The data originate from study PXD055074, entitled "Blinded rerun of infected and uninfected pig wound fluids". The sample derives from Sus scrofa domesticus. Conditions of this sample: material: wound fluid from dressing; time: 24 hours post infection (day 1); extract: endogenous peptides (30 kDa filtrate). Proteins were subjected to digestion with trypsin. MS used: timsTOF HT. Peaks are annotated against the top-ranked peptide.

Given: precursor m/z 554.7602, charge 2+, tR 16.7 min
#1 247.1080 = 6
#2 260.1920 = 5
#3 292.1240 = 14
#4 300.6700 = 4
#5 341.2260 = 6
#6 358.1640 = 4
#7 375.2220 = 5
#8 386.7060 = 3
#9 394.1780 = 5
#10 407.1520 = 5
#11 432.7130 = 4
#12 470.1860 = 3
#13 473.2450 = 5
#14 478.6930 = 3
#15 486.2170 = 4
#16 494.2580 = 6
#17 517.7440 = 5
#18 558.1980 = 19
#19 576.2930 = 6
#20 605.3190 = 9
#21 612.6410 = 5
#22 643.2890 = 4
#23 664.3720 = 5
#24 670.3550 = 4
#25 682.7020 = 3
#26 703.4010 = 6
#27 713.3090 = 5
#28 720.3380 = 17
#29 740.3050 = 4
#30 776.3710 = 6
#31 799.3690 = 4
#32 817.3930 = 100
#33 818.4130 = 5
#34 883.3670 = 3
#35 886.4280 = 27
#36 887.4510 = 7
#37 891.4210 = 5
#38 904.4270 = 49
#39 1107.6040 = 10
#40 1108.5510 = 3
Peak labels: y2 +LK at 260.1920; y3 +D at 375.2220; y5 +TE at 605.3190; y6 +D at 720.3380; y7 +P at 817.3930; y8 +S at 904.4270; b3 +GFS at 292.1240; y7-H2O at 799.3690; y8-H2O at 886.4280; y9-NH3(2+) at 517.7440; internal PDTED at 558.1980
Interpretation: GFSPDTEDLK (almost certain)
Molecular formula: C48H73N11O19 | Theoretical neutral mass: 1107.5084 Da | Backbone bonds with an ion: 6 of 9 | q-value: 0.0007 | Observed mass: 1107.506 Da | Order not fixed by the main ion series: G1-F2, T6-E7, L9-K10